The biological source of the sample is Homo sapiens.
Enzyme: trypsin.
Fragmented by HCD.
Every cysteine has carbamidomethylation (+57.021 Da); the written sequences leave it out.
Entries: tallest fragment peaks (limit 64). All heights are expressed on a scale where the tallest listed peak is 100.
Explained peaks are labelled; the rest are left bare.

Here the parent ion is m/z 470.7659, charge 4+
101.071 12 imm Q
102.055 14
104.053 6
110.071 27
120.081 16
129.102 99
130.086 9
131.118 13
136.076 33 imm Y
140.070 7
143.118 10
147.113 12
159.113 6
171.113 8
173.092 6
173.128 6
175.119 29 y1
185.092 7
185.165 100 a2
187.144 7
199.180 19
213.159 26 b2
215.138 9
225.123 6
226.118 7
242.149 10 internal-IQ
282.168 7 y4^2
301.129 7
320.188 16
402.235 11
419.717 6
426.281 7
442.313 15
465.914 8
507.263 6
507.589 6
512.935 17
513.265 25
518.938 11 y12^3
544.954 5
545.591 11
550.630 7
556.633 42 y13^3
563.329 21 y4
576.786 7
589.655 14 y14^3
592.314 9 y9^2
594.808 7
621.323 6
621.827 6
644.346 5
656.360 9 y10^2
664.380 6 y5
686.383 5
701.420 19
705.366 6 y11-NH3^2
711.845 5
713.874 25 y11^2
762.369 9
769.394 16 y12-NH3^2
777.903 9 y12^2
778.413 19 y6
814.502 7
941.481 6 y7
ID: LVIQDKNKYNTPKYR
Probability: 0.99
Molecular formula: C85H138N24O24
Precursor error: +1.5 ppm
Bond coverage: 11 of 14
Source protein: Large ribosomal subunit protein uL18 (RPL5, P46777)
Species: Homo sapiens
Measured neutral mass: 1879.034 Da